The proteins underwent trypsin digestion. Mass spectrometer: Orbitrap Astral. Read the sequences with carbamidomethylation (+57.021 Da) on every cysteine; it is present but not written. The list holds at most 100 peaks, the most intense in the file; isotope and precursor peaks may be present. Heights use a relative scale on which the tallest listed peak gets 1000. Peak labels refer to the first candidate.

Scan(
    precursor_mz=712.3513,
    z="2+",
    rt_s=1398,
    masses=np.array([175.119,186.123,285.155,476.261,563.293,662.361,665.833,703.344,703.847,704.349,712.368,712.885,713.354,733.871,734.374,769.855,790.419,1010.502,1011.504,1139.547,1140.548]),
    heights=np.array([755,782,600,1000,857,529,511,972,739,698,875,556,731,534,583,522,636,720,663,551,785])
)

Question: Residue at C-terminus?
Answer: It is arginine (R).

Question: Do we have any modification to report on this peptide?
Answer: No, none.

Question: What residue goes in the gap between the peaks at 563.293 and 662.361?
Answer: Gap 99.068: valine (V), residue mass 99.068.

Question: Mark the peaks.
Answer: 175.119 y1 +R | 476.261 y4 +PFG | 563.293 y5 +S | 662.361 y6 +V | 790.419 y7 +Q | 1010.502 y9 +GY | 1139.547 y10 +E | 285.155 b3 +QGV | 703.344 parent-H2O++ | 703.847 parent-H2O++ M+1 | 704.349 parent-H2O++ M+2 | 1011.504 y9 M+1

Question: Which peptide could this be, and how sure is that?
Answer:
1. QGVEGYQVSPFGR (confidence 99%)

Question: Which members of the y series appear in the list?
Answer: y1, y4, y5, y6, y7, y9 and y10.